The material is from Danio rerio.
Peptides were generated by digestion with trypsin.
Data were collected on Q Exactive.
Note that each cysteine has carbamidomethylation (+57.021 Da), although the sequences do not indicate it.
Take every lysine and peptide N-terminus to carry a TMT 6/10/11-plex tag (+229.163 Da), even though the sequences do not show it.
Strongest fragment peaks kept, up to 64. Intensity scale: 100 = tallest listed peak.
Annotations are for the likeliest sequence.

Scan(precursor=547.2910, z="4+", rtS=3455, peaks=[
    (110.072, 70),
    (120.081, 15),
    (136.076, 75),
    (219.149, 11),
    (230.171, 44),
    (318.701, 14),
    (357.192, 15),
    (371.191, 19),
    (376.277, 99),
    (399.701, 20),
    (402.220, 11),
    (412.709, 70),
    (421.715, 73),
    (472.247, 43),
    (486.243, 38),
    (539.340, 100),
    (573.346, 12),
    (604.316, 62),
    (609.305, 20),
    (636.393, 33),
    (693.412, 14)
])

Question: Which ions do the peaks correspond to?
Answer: y1 +K = 376.28 | y2 +Y = 539.34 | y3 +P = 636.39 | y3++ = 318.70 | y4 +G = 693.41 | b2 +GD = 402.22 | b4 +TT = 604.32 | b5++ +H = 371.19 | b6++ +T = 421.72 | b9++ +FVE = 609.31 | b6-H2O++ = 412.71 | b7-H2O++ = 486.24 | H immonium = 110.07 | F immonium = 120.08 | Y immonium = 136.08 | cleaved tag = 230.17

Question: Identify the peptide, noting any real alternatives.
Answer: GDTTHTFVEYLGPYK (0.99)

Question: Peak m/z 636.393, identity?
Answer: m/z: 636.393 | Ion: y3 | Description: the last 3 residues (PYK), charge 1+